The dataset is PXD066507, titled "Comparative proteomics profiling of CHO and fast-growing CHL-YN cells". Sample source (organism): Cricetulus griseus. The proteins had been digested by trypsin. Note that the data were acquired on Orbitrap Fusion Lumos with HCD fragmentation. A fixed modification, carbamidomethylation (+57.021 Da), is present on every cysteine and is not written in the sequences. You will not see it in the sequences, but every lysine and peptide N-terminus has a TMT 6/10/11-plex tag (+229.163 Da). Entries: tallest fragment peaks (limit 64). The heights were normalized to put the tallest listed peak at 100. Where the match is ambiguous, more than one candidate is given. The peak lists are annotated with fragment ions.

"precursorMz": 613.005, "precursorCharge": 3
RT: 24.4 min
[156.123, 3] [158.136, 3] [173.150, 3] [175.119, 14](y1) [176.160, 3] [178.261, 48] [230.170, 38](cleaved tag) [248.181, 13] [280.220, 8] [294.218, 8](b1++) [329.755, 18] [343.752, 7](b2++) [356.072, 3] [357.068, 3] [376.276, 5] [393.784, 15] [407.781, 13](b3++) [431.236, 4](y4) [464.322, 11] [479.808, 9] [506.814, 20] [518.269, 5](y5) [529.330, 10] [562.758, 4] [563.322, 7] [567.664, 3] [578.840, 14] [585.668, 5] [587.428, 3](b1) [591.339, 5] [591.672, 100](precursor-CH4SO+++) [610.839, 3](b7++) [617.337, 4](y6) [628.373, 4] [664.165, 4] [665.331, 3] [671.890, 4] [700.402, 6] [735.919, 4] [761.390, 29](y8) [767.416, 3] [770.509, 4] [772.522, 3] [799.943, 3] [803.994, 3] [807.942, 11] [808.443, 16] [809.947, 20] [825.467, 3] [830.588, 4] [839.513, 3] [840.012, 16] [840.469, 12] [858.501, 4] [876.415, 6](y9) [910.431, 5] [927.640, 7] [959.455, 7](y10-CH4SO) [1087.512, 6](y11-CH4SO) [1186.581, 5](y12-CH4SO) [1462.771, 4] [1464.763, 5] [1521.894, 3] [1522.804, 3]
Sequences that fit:
1. KVQM(ox)DGSVSGAQR	99%
Modifications: oxidation on M4
Backbone bonds with an ion: 9 of 12
Observed mass: 1835.993 Da
Order not fixed by the main ion series: G6-S7, G10-Q12
Likely interfering peptide: SSSSSASSPPKK (3+, m/z 613.03): y1 376.276, b5 665.331, y3 830.588, b8 910.431, y4 927.640